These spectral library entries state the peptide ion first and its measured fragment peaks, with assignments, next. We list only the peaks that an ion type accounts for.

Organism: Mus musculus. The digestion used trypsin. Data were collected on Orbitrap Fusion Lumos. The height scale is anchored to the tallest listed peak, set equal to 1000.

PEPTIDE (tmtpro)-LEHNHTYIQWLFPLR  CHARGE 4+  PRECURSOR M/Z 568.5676
m/z=101.071, h=247, id=immonium Q
m/z=110.072, h=573, id=immonium H
m/z=120.081, h=727, id=immonium F
m/z=136.076, h=234, id=immonium Y
m/z=158.093, h=72, id=y1-NH3
m/z=159.092, h=1000, id=immonium W
m/z=175.120, h=504, id=y1
m/z=183.150, h=140, id=internal PL-CO
m/z=193.132, h=125, id=y3^2+
m/z=211.146, h=96, id=internal PL
m/z=271.178, h=60, id=y2-NH3
m/z=305.217, h=87, id=tag ion
m/z=342.704, h=67, id=b3^2+
m/z=368.230, h=230, id=y3-NH3
m/z=385.257, h=549, id=y3
m/z=399.729, h=167, id=b4^2+
m/z=418.300, h=178, id=b1
m/z=459.743, h=88, id=b5-NH3^2+
m/z=468.257, h=372, id=b5^2+
m/z=509.775, h=700, id=b6-H2O^2+
m/z=515.299, h=100, id=y4-NH3
m/z=518.781, h=297, id=b6^2+
m/z=532.326, h=747, id=y4
m/z=547.345, h=184, id=b2
m/z=591.306, h=338, id=b7-H2O^2+
m/z=600.312, h=245, id=b7^2+
m/z=645.411, h=390, id=y5
m/z=656.853, h=264, id=b8^2+
m/z=684.402, h=121, id=b3
m/z=720.890, h=91, id=b9^2+
m/z=798.443, h=324, id=b4
m/z=831.494, h=238, id=y6
Confidence: 99%

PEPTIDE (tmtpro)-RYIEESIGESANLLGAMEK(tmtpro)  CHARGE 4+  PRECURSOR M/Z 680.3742
m/z=102.056, h=59, id=immonium E
m/z=104.053, h=132, id=immonium M
m/z=136.076, h=54, id=immonium Y
m/z=159.077, h=41, id=internal SA
m/z=171.114, h=42, id=internal IG
m/z=186.088, h=43, id=internal AN
m/z=273.122, h=34, id=internal SAN
m/z=305.217, h=65, id=tag ion
m/z=451.321, h=418, id=y1
m/z=541.794, h=86, id=b6^2+
m/z=562.356, h=61, id=y2-H2O
m/z=580.364, h=356, id=y2
m/z=598.336, h=184, id=b7^2+
m/z=626.849, h=151, id=b8^2+
m/z=691.370, h=461, id=b9^2+
m/z=711.406, h=200, id=y3
m/z=725.881, h=334, id=b10-H2O^2+
m/z=734.886, h=511, id=b10^2+
m/z=761.400, h=197, id=b11-H2O^2+
m/z=770.406, h=346, id=b11^2+
m/z=818.426, h=46, id=b12-H2O^2+
m/z=827.427, h=1000, id=b12^2+
m/z=839.463, h=223, id=y5
m/z=883.971, h=104, id=b13^2+
m/z=995.555, h=34, id=b5
Confidence: 99%

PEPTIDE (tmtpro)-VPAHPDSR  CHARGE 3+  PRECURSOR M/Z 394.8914
m/z=110.072, h=1000, id=immonium H
m/z=112.087, h=20, id=immonium R-NH3
m/z=158.093, h=32, id=y1-NH3
m/z=175.119, h=88, id=y1
m/z=185.092, h=12, id=internal PD-CO
m/z=209.104, h=16, id=internal AH
m/z=213.088, h=19, id=internal PD
m/z=237.619, h=33, id=y4^2+
m/z=244.141, h=14, id=y2-H2O
m/z=245.126, h=33, id=y2-NH3
m/z=262.152, h=397, id=y2
m/z=305.216, h=187, id=tag ion
m/z=306.155, h=28, id=internal PAH
m/z=360.153, h=18, id=y3-NH3
m/z=376.290, h=70, id=a1
m/z=377.180, h=41, id=y3
m/z=404.285, h=302, id=b1
m/z=457.204, h=35, id=y4-NH3
m/z=474.233, h=166, id=y4
m/z=501.337, h=30, id=b2
m/z=544.384, h=59, id=a3
m/z=572.375, h=132, id=b3
m/z=611.290, h=17, id=y5
m/z=779.383, h=59, id=y7
Confidence: 99%